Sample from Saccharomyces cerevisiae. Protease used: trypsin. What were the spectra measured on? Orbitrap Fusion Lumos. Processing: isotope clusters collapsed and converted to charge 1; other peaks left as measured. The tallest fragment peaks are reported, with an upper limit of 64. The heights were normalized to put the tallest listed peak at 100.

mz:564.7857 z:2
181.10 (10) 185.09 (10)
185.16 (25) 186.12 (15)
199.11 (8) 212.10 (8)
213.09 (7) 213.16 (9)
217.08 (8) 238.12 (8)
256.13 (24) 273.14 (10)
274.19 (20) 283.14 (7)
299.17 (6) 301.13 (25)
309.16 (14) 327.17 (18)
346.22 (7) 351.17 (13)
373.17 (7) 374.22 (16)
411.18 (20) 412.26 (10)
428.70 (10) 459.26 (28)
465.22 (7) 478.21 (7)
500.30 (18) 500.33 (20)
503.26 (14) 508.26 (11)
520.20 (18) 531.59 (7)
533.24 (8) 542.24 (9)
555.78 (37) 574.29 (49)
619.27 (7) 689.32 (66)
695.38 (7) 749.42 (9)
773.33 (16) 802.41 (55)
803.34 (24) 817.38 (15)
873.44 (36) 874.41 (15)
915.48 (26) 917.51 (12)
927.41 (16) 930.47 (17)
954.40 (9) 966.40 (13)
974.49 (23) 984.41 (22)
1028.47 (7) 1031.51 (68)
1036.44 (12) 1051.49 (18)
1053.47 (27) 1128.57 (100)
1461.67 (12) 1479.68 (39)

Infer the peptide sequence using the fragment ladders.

Precursor m/z = 564.7857, charge = 2+, neutral mass = 1127.557 Da.

Series: y; read from: C-terminus; start: water plus a proton (19.018):
y? 374.22: +355.20 = an unread stretch
y? 503.26: +129.04 = E
y? 574.29: +71.03 = A
y? 689.32: +115.03 = D
y? 802.41: +113.09 = L/I
y? 873.44: +71.03 = A
y? 974.49: +101.05 = T
y? 1031.51: +57.02 = G
From the final y ion to the whole peptide (MH+): 97.05 = P

b series, reading in from the N-terminus, initial value a proton (1.007):
b? 256.13: +255.12 = an unread stretch
b? 327.17: +71.04 = A

Reading, N- to C-terminus: PGTALDAE[355.20] (unresolved stretches are given as masses). L = Leu or Ile.

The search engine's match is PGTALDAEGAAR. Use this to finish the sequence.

The gap of 355.20 is GAAR, calculated 355.197.
Calculated mass 1127.557 Da; observed 1127.557 Da.

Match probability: 0.99
Identified fragments:
precursor+ 1128.57
y11+ 1031.51
y7+ 689.32
y8+ 802.41
y6+ 574.29
precursor-H2O++ 555.78
y9+ 873.44
b3+ 256.13
y10+ 974.49
b4+ 327.17
y4+ 374.22
b4-H2O+ 309.16
y5+ 503.26
b3-H2O+ 238.12
a4+ 299.17